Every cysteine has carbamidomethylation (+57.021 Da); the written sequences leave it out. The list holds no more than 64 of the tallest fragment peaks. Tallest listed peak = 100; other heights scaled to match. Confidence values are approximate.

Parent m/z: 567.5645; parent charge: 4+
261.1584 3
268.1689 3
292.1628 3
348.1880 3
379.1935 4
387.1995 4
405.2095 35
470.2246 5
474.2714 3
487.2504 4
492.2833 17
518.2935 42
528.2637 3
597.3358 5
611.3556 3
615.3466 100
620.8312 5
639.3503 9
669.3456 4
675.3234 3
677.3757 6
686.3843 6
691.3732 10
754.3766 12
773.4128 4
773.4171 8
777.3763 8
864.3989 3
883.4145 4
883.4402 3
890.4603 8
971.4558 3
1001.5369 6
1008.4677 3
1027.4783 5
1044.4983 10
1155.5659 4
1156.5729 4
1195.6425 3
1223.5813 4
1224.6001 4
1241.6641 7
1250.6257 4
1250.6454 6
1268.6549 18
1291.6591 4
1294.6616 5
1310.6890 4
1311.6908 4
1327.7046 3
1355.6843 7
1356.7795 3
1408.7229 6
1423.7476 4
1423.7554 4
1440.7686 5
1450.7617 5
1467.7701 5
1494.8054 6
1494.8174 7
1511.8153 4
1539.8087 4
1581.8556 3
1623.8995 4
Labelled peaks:
261.1584	y2
348.1880	y3
405.2095	y4
518.2935	y5
615.3466	y6
686.3843	y7
773.4171	y8
379.1935	b3
492.2833	b4
639.3503	b5
754.3766	b6
883.4145	b7
1027.4783	b9
1155.5659	b10
1268.6549	b11
691.3732	b12 2+
1494.8174	b13
1581.8556	b14
387.1995	y4-H2O
597.3358	y6-H2O
474.2714	b4-H2O
1250.6454	b11-H2O
611.3556	a5
1156.5729	b10 isotope
First choice: SYKIFDESGKLILSAPLGSNK
Estimated probability: 99%
Calculated monoisotopic mass: 2266.2209 Da | Precursor error: +3.5 ppm | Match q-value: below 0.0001 | From protein: T9SS C-terminal target domain-containing protein (D1632_17685, A0A3M7L5X6) | Location: 227-247 | Taxon: Chryseobacterium nematophagum | Neutral mass: 2266.229 Da

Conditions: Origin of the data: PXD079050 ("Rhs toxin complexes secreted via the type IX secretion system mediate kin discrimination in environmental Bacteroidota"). Species: Chryseobacterium nematophagum. Sample details: material: culture supernatant (secreted proteins); genotype: wild type; time: overnight culture; extract: TCA precipitation. Protein cleavage by trypsin. Data acquired on timsTOF HT.